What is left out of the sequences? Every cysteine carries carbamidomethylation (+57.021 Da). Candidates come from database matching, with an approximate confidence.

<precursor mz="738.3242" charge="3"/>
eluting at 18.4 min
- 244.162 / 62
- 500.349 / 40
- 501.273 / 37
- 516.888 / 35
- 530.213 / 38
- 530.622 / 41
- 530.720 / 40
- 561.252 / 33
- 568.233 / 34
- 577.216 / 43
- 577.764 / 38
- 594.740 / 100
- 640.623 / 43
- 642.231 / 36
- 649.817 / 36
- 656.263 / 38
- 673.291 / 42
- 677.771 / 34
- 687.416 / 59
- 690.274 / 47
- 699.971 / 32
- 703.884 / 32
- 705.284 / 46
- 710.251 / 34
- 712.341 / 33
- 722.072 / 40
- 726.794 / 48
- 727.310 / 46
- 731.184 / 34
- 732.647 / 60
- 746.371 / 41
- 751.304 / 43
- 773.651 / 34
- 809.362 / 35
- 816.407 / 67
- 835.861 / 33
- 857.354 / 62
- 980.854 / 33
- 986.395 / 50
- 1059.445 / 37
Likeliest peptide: IKEEPDNAQEY[Phospho]GCVQQPK
Probability correct: 90%
Modifications: phosphorylation on Y11; Molecular formula: C90H142N25O36PS; Calculated mass: 2211.9508 Da; Precursor mass error: +0.0 ppm; Backbone bonds with an ion: 7 of 17; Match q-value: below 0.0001; Source protein: Zinc finger MYM-type protein 6 (ZMYM6, O95789); Neutral mass: 2211.951 Da
What each peak is: 244.162 y2; 530.213 y8++; 577.764 b10++; 594.740 y9++; 690.274 b11-H2O++; 712.341 b6; 732.647 parent-NH3+++; 751.304 y12++; 809.362 b7-NH3; 816.407 y7; 857.354 b14++; 986.395 y16++; 1059.445 y8

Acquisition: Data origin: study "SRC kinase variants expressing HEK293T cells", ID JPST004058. Species: Homo sapiens. Recorded for this sample: strain: HEK293T; material: cell lysate; extract: TiO2 phosphopeptide enrichment. The digest was prepared with trypsin.